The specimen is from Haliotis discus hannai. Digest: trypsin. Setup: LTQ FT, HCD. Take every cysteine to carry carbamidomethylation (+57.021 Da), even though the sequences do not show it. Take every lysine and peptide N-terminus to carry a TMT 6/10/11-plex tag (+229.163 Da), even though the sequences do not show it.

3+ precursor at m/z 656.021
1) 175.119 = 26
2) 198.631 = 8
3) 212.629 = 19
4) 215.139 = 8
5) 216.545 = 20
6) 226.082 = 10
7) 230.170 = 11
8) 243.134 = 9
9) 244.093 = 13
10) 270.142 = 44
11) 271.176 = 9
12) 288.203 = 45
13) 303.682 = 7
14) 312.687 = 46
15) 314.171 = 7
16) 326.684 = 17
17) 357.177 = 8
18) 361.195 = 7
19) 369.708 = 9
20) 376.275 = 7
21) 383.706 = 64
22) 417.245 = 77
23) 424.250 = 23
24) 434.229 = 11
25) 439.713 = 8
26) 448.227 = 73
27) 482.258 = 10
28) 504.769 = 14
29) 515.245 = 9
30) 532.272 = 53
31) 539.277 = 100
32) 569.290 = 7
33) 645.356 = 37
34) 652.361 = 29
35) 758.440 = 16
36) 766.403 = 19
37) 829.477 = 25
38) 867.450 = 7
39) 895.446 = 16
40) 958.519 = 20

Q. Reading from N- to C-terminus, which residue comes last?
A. Arginine, written R.

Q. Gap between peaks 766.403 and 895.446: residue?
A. Observed difference: 129.043. Matching residue: glutamate (E). Residue mass: 129.043.

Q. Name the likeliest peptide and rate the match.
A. GHDINELEAIIN(deam)ELR - 0.99

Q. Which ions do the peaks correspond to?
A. y1 at 175.119 | b2^2 at 212.629 | int. EL-CO at 215.139 | int. NE-H2O at 226.082 | intact tag at 230.170 | int. EL at 243.134 | int. NE at 244.093 | b3^2 at 270.142 | y2-NH3 at 271.176 | y2 at 288.203 | int. LEA at 314.171 | b4^2 at 326.684 | int. INE at 357.177 | b5^2 at 383.706 | y3 at 417.245 | b2 at 424.250 | b6-NH3^2 at 439.713 | b6^2 at 448.227 | b7^2 at 504.769 | y4-NH3 at 515.245 | y4 at 532.272 | b3 at 539.277 | b8^2 at 569.290 | y5 at 645.356 | b4 at 652.361 | y6 at 758.440 | b5 at 766.403 | y7 at 829.477 | a6 at 867.450 | b6 at 895.446 | y8 at 958.519

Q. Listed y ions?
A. y1, y2, y3, y4, y5, y6, y7 and y8.